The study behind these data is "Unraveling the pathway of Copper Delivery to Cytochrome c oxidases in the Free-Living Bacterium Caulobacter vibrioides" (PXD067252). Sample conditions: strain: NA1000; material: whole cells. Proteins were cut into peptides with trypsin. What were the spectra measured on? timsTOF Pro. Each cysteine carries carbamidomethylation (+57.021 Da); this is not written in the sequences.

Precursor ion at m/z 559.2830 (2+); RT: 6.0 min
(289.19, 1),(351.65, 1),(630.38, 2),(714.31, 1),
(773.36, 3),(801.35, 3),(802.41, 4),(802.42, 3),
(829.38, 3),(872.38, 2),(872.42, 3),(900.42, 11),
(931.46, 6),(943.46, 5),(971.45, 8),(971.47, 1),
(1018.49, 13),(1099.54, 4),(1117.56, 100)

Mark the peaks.
289.19 is y3 +AAK, 802.42 is y9, 931.46 is y10 +E, 1018.49 is y11 +S, 829.38 is b9, 900.42 is b10 +A, 971.45 is b11 +A, 872.42 is a10, 943.46 is a11, 1117.56 is parent

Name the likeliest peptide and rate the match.
VSEGDRGGAAAK, probability 0.99

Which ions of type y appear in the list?
y3, y9, y10 and y11.

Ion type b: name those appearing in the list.
b9, b10 and b11.